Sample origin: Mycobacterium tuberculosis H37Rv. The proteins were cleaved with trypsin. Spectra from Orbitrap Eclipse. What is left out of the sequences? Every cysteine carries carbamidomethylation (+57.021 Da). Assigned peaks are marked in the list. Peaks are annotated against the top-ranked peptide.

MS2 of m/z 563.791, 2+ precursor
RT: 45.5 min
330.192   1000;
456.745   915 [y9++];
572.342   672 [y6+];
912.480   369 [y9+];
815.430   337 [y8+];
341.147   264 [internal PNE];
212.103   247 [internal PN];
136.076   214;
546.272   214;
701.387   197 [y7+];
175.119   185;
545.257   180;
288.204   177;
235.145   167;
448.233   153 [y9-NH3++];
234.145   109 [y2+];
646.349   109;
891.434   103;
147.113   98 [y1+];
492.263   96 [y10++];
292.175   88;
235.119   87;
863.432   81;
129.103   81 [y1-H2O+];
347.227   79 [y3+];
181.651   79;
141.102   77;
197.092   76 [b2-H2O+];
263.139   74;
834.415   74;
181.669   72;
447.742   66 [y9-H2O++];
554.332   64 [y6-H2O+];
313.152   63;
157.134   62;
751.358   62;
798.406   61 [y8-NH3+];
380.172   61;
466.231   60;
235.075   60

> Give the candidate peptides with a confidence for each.
* [Acetyl]-TAPNEPGALSK (prob. 99%)

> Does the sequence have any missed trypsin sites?
It has none.

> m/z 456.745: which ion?
The m/z 456.745 peak is y9++, meaning the last 9 residues (PNEPGALSK), charge 2+.

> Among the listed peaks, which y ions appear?
y1, y2, y3, y6, y7, y8, y9 and y10.

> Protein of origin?
Uncharacterized protein Rv0007 (Rv0007, P9WMA7), residues 2 to 12.